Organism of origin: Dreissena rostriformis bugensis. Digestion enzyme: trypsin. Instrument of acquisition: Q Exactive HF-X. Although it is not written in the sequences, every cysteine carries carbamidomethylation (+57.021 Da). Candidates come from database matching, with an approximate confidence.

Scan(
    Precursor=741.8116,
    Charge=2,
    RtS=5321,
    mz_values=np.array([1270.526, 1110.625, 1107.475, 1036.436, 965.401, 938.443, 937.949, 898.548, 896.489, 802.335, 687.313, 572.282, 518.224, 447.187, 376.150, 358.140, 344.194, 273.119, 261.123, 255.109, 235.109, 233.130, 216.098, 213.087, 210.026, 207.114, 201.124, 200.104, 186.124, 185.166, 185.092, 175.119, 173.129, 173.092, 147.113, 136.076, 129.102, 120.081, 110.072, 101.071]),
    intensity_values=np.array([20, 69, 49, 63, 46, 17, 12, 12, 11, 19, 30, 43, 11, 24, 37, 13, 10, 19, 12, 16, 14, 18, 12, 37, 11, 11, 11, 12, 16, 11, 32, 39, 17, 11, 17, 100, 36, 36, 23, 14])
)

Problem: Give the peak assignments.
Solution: y1 = 175.119, y4 = 572.282, y5 = 687.313, y6 = 802.335, y7 = 965.401, y8 = 1036.436, y9 = 1107.475, y10 = 1270.526, b2 = 213.087, b3 = 376.150, b4 = 447.187, b5 = 518.224, b3-H2O = 358.140, a2 = 185.092, internal YA-CO = 207.114, internal PY-CO = 233.130, internal YA = 235.109, internal PY = 261.123, imm Y = 136.076

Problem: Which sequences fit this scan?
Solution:
#1 DPYAAYDDYYAR	99%

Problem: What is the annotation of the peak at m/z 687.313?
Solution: The signal at m/z 687.313 corresponds to y5, namely the last 5 residues (DYYAR), charge 1+.

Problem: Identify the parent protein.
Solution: RRM domain-containing protein (DPMN_101506, A0A9D4LIW2, Dreissena polymorpha), residues 132 to 143.

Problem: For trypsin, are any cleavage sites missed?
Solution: No site was missed.

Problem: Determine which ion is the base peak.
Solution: You are looking at imm Y at m/z 136.076, which corresponds to the immonium ion of tyrosine.